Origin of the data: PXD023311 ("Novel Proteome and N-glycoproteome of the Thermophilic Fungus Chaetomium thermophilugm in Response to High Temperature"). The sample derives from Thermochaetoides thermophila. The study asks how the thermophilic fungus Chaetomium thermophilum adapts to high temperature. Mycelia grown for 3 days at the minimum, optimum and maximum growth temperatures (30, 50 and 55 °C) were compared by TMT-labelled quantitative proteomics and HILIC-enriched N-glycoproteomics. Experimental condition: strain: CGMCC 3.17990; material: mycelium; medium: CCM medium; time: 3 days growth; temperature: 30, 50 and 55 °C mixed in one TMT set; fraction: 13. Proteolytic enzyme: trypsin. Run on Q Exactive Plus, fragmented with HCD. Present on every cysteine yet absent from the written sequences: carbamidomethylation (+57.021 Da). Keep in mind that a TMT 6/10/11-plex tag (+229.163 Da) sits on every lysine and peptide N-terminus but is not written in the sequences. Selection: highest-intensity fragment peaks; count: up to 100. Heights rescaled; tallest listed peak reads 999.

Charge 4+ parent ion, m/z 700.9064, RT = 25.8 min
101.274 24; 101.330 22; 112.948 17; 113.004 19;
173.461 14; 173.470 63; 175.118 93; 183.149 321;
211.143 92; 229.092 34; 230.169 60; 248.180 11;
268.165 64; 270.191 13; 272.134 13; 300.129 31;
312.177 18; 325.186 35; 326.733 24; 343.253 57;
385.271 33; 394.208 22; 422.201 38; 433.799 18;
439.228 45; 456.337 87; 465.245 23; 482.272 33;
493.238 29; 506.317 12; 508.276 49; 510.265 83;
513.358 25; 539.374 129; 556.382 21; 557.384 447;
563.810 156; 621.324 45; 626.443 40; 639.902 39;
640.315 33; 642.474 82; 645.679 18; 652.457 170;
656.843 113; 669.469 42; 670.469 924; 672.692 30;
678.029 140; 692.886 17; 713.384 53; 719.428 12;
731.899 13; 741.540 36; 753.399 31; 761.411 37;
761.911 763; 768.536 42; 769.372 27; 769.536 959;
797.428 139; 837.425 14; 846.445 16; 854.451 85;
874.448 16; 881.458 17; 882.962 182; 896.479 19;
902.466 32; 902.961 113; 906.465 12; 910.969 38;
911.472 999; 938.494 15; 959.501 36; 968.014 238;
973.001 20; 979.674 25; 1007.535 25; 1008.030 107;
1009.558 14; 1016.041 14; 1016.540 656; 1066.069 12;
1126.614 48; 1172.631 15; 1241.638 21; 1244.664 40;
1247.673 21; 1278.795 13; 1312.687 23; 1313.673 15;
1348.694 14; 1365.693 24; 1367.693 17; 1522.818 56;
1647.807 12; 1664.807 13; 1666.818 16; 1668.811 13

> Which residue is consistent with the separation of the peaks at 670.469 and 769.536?
The observed gap, 99.067, agrees with the residue mass of valine (V), 99.068.

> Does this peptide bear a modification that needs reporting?
No, there is none to report.

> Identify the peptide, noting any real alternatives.
LITIVPIGGNAPLADKEEAQHR
How sure: 0.99

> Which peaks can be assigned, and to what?
175.12 y1; 183.15 int. PI-CO; 211.14 int. PI; 229.09 int. GGN; 230.17 whole tag; 268.17 int. PIG; 300.13 int. GGNA; 312.18 y2; 325.19 int. PIGG; 343.25 b1; 439.23 int. PIGGN; 456.34 b2; 508.28 y11^3; 510.27 int. PIGGNA; 539.37 b3-H2O; 557.38 b3; 563.81 y7^2; 621.32 y8^2; 640.32 y5; 642.47 a4; 645.68 y16^3; 652.46 b4-H2O; 656.84 y9^2; 670.47 b4; 678.03 y17^3; 713.38 y10^2; 741.54 a5; 753.40 y11-NH3^2; 761.91 y11^2; 769.54 b5; 797.43 y12^2; 854.45 y13^2; 874.45 y14-NH3^2; 882.96 y14^2; 902.47 y15-H2O^2; 902.96 y15-NH3^2; 911.47 y15^2; 959.50 y16-NH3^2; 968.01 y16^2; 979.67 b7; 1007.54 y17-H2O^2; 1008.03 y17-NH3^2; 1016.54 y17^2; 1066.07 y18^2; 1126.61 y7; 1241.64 y8; 1278.80 b11; 1312.69 y9; 1522.82 y11

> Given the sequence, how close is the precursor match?
Error -1.7 ppm vs. calculated m/z 700.9076.

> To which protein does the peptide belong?
FAD-binding PCMH-type domain-containing protein (CTHT_0069200, G0SH96, Chaetomium thermophilum), residues 503 to 524.